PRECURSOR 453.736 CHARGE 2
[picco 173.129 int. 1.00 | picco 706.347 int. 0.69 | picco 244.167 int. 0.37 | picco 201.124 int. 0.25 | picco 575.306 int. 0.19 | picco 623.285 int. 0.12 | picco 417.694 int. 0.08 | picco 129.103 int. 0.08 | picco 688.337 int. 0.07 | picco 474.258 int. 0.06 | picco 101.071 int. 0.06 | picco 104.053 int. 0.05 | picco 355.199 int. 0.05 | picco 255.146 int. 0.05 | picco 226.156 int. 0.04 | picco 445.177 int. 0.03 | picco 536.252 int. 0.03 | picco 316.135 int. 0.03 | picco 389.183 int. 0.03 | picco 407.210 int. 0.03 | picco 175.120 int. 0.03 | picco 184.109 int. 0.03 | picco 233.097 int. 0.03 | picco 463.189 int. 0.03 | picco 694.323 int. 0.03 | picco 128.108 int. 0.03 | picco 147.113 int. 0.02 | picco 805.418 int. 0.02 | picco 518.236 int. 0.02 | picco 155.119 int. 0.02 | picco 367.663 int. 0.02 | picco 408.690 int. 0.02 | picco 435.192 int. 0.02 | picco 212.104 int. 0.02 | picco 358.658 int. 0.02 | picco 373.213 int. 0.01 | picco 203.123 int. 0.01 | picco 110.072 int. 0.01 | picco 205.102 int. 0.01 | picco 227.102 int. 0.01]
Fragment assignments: [(104.05, "immonium M"), (129.10, "y(1)-18"), (147.11, "y(1)"), (173.13, "a(2)"), (201.12, "b(2)"), (205.10, "internal-MT-28"), (226.16, "y(2)-18"), (227.10, "internal-EP"), (233.10, "internal-MT"), (244.17, "y(2)"), (355.20, "y(3)-18"), (373.21, "y(3)"), (463.19, "internal-MTTE"), (474.26, "y(4)"), (575.31, "y(5)"), (688.34, "y(6)-18"), (706.35, "y(6)"), (805.42, "y(7)")]
Best match: TVMTTEPK (confidence 99%)
Formula: C38H67N9O14S
Share of listed intensity explained: 80%
Backbone bonds with an ion: 7 of 7

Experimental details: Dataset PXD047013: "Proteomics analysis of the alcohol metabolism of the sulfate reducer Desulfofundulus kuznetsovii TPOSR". Sample: Desulfofundulus sp. TPOSR. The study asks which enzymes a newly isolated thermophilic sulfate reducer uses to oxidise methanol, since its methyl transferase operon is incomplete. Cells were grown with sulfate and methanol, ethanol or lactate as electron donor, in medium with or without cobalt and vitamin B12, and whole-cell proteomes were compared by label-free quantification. Digest: trypsin. The instrument was Orbitrap Exploris 480, and the fragmentation method was HCD.